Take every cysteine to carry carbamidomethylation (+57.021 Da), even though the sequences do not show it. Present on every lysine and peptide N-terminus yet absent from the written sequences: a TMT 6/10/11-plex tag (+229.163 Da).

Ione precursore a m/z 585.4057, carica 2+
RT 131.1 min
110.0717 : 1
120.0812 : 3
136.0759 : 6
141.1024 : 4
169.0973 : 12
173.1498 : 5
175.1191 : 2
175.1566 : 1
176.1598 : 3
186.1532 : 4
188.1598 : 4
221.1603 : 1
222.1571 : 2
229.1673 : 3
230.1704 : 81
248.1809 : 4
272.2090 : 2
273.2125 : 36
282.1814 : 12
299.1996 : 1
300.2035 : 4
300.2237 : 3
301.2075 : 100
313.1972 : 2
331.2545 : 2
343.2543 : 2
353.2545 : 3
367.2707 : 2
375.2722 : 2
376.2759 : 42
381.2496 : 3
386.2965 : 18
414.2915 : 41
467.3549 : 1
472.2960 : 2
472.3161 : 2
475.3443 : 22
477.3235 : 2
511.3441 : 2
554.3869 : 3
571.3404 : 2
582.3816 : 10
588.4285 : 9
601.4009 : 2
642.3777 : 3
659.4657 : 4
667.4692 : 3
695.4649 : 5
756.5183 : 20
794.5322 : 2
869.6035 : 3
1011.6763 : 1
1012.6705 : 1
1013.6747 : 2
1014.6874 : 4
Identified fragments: 376.2759 is y1, 475.3443 is y2, 588.4285 is y3, 659.4657 is y4, 756.5183 is y5, 869.6035 is y6, 301.2075 is b1, 414.2915 is b2, 511.3441 is b3, 582.3816 is b4, 695.4649 is b5, 794.5322 is b6, 273.2125 is a1, 386.2965 is a2, 554.3869 is a4, 667.4692 is a5, 141.1024 is int PA-CO, 169.0973 is int PA, 282.1814 is int LPA, 381.2496 is int PAIV, 230.1704 is cleaved tag
Peptide candidates: {"ALPAIVK": "98%"}
Mods: only the fixed ones | Molecular formula: C50[13C]8H102N10[15N]2O12 | Mass error: +1.6 ppm | Backbone bonds with an ion: 6 of 6 | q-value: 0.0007 | Measured neutral mass: 1168.797 Da | Stretches of unproven order: none

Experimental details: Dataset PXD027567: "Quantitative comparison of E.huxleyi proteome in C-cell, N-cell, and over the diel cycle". Species: Emiliania huxleyi. Proteolysis was carried out with trypsin. For these measurements the instrument was Q Exactive HF and fragmentation was done by HCD.